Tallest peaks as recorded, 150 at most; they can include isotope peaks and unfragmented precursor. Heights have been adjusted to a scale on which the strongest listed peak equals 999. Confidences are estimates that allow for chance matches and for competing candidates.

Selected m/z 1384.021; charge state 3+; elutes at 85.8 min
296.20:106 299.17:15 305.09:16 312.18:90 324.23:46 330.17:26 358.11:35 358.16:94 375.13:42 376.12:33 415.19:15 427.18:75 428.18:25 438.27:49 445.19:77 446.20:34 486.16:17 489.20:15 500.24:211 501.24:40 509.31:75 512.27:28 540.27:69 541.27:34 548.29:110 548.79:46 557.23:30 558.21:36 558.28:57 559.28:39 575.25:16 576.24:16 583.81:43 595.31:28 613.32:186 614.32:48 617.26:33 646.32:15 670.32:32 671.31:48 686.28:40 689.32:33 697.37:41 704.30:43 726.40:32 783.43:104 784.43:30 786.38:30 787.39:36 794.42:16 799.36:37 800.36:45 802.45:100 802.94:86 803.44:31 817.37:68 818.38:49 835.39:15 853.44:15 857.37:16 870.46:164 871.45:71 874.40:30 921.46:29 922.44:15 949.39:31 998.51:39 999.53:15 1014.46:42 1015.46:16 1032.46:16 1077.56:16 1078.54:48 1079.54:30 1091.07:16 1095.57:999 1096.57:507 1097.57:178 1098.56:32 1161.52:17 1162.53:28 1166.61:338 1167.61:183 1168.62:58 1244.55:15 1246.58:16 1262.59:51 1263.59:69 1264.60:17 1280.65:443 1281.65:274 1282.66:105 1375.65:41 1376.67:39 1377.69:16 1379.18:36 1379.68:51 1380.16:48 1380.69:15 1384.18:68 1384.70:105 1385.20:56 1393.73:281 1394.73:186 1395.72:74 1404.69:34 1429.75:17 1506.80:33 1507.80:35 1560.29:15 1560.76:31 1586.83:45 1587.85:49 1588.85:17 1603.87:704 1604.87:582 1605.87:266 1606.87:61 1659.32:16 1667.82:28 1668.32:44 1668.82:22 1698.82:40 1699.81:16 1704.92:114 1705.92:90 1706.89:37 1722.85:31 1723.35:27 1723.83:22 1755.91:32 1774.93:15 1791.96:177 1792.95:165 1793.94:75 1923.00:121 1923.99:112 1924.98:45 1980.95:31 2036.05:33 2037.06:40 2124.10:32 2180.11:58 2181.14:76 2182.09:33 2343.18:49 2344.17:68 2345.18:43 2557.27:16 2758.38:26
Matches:
  LSIEDMQGGTFTISNGGVYGSLMSTPILNAPQSGILGMHR	confident
PTMs: none
Calculated monoisotopic mass: 4149.0333 Da
Intensity explained: 80%
Neutral mass: 4149.041 Da
Annotated peaks:
ion	m/z
y10	1095.57
y15	1603.87
y15 M+1	1604.87
y10 M+1	1096.57
y12	1280.65
y11	1166.61
y13	1393.73
y12 M+1	1281.65
y15 M+2	1605.87
y4	500.24
y5	613.32
y13 M+1	1394.73
y11 M+1	1167.61
y10 M+2	1097.57
y17	1791.96
y17 M+1	1792.95
y8	870.46
y18	1923.00
y16	1704.92
y10 2+	548.29
b3-H2O	296.20
y12 M+2	1282.66
y7	783.43
y15 2+	802.45
internal-IED	358.16
y2	312.18
y16 M+1	1705.92
y15 2+ M+1	802.94
internal-SIED	445.19
internal-PILNA	509.31
b12-H2O M+1	1263.59
b5-H2O	540.27
y22 M+1	2344.17
b7	817.37
y15 M+3	1606.87
y11 M+2	1168.62
y21	2180.11
b5	558.28
b12-H2O	1262.59
y27 2+ M+1	1379.68
b7 M+1	818.38
y22	2343.18
internal-PILN	438.27
b6-H2O	671.31
y10-NH3	1078.54
y10 2+ M+1	548.79
internal-PIL	324.23
y15-NH3	1586.83
b7-NH3	800.36
y11 2+	583.81
y22 M+2	2345.18
internal-DMQ	375.13
b10-H2O	1014.46
y13 2+	697.37
b13-H2O	1375.65
y4 M+1	501.24
y19 M+1	2037.06
b5 M+1	559.28
y9	998.51
b7-H2O	799.36
y27 2+	1379.18
internal-EDM-H2O	358.11
y14 M+1	1507.80
b5-H2O M+1	541.27
y19	2036.05
y14	1506.80
internal-EDM	376.12
b6	689.32
y6	726.40
y34-NH3 2+	1722.85
y15 2+ M+2	803.44
b8	874.40
y10-NH3 M+1	1079.54
y34-NH3 2+ M+1	1723.35
b12-H2O M+2	1264.60
b11-H2O	1161.52
b10	1032.46
b10-H2O M+1	1015.46
b8-NH3	857.37
y10-H2O	1077.56
internal-LNA	299.17
y17-NH3	1774.93
internal-IEDM	489.20
y8-NH3	853.44

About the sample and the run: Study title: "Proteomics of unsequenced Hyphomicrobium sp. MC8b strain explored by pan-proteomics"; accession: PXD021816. Biological source: Hyphomicrobium sp. MC8b. Protease: trypsin. Measured on Q Exactive HF.